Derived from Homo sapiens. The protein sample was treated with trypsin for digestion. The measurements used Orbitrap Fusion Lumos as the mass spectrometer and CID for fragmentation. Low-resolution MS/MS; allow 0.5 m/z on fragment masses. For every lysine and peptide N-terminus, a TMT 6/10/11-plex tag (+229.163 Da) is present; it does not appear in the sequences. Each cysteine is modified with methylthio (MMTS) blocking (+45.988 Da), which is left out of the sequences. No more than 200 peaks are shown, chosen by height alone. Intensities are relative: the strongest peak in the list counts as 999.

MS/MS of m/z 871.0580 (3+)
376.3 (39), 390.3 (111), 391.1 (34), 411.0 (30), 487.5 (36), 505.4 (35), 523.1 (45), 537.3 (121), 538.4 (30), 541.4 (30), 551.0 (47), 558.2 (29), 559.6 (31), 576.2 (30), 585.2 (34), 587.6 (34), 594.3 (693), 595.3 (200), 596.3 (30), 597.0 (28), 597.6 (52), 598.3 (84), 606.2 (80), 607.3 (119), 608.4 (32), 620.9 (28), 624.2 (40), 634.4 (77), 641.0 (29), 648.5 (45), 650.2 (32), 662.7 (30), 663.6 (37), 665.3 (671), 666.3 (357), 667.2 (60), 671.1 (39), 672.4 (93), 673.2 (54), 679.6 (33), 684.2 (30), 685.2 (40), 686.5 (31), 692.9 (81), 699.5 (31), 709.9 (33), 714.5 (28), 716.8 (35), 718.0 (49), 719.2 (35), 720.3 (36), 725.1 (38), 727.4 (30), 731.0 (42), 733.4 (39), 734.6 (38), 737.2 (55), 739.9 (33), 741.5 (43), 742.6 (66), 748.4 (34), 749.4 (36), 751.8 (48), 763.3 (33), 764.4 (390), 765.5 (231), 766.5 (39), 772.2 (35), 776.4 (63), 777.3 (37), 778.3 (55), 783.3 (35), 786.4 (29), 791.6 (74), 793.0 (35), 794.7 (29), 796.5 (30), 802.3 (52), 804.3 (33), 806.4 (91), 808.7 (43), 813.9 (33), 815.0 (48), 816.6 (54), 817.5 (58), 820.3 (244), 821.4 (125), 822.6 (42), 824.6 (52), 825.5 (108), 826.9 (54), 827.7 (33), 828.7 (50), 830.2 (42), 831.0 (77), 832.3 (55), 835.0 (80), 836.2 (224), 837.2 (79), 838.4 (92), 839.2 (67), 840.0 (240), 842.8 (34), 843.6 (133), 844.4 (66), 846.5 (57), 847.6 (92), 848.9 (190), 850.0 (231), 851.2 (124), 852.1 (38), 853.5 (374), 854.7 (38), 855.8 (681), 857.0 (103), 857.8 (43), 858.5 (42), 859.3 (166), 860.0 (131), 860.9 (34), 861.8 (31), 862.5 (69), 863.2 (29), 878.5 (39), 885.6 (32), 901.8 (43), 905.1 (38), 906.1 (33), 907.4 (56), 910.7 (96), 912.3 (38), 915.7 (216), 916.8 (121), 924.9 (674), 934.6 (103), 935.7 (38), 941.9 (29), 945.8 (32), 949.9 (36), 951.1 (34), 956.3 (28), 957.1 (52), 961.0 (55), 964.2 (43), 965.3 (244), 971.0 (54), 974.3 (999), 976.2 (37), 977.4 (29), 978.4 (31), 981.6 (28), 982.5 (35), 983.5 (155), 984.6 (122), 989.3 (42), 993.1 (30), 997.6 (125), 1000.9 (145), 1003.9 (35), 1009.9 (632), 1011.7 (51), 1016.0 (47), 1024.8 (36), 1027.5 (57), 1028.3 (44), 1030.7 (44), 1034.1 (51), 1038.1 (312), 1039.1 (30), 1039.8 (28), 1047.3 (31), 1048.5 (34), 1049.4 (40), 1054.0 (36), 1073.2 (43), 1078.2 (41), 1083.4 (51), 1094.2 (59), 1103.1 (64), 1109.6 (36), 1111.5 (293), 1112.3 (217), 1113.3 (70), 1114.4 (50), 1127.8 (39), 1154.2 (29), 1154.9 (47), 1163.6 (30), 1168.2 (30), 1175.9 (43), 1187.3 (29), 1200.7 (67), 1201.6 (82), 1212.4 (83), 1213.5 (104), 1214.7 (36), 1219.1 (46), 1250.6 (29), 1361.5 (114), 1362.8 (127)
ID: AGM(+15.99)EWYQTCSNN(+0.98)GLVAGFQSR (more likely than not) / AGM(+15.99)EWYQTCSN(+0.98)NGLVAGFQSR (less likely) / AGM(+15.99)EWYQ(+0.98)TCSNNGLVAGFQSR (less likely)
Positional isomers that this scan does not fully resolve.
Protein: Dermatopontin (DPT, Q07507); Protein positions: 98-118; Organism: Homo sapiens; Measured neutral mass: 2610.152 Da
Fragment matches (best match): y3 = 390.3, y3 13C = 391.1, y4 = 537.3, y4 13C = 538.4, y5 = 594.3, y5 13C = 595.3, y6 = 665.3, y6 13C = 666.3, y7 = 764.4, y7 13C = 765.5, b5 = 820.3, b5 13C = 821.4, b14 2+ = 924.9, y9 = 934.6, y9 13C = 935.7, b15 2+ = 974.3, b6 = 983.5, b6 13C = 984.6, b16 2+ = 1009.9, b17 2+ = 1038.1, b7 = 1111.5, b7 13C = 1112.3, y11 = 1163.6, b8 = 1212.4, y12 = 1250.6, b9 = 1361.5